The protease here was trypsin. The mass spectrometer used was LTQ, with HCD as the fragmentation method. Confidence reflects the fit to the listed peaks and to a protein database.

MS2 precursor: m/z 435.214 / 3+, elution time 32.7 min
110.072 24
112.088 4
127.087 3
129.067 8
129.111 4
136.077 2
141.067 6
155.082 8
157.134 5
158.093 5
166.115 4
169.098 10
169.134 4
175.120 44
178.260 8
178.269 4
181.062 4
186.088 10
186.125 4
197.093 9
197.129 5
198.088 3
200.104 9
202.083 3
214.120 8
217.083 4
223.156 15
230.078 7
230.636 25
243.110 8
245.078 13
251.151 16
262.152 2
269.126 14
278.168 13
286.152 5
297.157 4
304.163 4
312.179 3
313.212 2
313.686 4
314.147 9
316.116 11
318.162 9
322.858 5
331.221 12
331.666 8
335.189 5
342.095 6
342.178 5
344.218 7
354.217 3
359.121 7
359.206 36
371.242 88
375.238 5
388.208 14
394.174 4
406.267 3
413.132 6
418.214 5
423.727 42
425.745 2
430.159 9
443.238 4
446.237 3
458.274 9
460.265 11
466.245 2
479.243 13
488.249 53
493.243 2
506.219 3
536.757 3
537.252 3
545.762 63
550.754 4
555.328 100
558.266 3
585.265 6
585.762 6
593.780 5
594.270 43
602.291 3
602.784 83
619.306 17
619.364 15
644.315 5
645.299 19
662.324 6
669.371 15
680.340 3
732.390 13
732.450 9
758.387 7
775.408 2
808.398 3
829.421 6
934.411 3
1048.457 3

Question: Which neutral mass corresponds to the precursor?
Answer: (m/z − 1.00728) × 3 = 1302.620 Da.

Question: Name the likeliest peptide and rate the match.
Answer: VNDEAISDERR (0.99)

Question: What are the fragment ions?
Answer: 602.78 (y10^2+); 545.76 (y9^2+); 488.25 (y8^2+); 175.12 (y1); 594.27 (y10-NH3^2+); 423.73 (y7^2+); 230.64 (y3^2+); 645.30 (y5-NH3); 388.21 (y6^2+); 245.08 (DE internal); 479.24 (y8-H2O^2+); 331.22 (y2); 460.27 (y3); 316.12 (DEA internal); 197.09 (b2-NH3); 430.16 (NDEA internal); 331.67 (y5^2+); 214.12 (b2); 230.08 (ND internal); 758.39 (y6-NH3); 359.12 (NDE internal); 662.32 (y5); 829.42 (y7-NH3); 644.32 (y5-H2O); 593.78 (y10-H2O^2+); 286.15 (ER internal); 158.09 (y1-NH3); 186.13 (a2); 166.12 (y2^2+); 217.08 (DE-CO internal); 443.24 (y3-NH3); 112.09 (imm R-NH3); 537.25 (y9-NH3^2+); 558.27 (y4-NH3); 536.76 (y9-H2O^2+); 202.08 (ND-CO internal); 775.41 (y6); 313.21 (y2-H2O)
Probable second peptide in the scan: AGANPVPSR [z=2] - 129.07 (b2); 200.10 (b3); 262.15 (y2); 314.15 (b4); 359.21 (y3); 458.27 (y4); 555.33 (y5); 669.37 (y6)